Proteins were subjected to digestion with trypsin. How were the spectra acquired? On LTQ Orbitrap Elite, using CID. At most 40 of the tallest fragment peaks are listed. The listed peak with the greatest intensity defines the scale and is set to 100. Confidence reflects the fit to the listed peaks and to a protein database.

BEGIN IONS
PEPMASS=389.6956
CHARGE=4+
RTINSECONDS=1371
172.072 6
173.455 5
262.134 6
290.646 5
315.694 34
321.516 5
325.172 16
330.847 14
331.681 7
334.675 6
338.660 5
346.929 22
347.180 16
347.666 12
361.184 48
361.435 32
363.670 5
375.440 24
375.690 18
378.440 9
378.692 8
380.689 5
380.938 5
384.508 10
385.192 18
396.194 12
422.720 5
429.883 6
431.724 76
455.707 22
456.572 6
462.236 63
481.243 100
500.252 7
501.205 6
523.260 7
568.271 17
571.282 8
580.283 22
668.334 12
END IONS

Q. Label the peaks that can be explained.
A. [(571.282, "y5"), (668.334, "y6"), (334.675, "y6 2+"), (431.724, "y8 2+"), (429.883, "y12 3+"), (462.236, "y13 3+"), (346.929, "y13 4+"), (481.243, "y14 3+"), (361.184, "y14 4+"), (500.252, "y15 3+"), (375.440, "y15 4+"), (172.072, "b3"), (347.666, "b8 2+"), (396.194, "b9 2+"), (422.720, "y8-H2O 2+"), (338.660, "b8-H2O 2+"), (385.192, "p-H2O 4+"), (523.260, "int PGPRD"), (347.180, "y13 4+ M+1"), (361.435, "y14 4+ M+1"), (375.690, "y15 4+ M+1")]

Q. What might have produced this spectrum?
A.
1. GGGPGPRDPPPGETHK: 99%